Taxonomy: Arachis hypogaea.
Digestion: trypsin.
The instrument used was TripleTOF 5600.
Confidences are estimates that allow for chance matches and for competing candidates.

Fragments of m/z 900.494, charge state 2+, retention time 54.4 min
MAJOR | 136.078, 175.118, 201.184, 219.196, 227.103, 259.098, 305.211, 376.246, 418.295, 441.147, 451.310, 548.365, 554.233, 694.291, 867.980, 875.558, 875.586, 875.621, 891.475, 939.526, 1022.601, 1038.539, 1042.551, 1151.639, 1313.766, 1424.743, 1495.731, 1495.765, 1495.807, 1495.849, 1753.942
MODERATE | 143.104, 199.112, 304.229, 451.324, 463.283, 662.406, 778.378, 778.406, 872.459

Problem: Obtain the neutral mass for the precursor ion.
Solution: Mass (neutral) 1798.973 Da, computed as (m/z − 1.00728) × 2.

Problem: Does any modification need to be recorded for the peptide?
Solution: Yes, namely an iTRAQ 8-plex tag on the N-terminus.

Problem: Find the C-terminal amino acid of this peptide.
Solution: Arginine (R)

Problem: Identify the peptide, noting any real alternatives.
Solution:
#1 [+304.2054]-ASWEIFTPLLYR	0.99

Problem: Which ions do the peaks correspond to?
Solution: 376.246: b1, 1151.639: y9, 136.078: Imm-Y, 175.118: y1, 891.475: b5, 1022.601: y8, 1424.743: y11, 305.211: intact tag, 1038.539: b6, 463.283: b2, 778.406: b4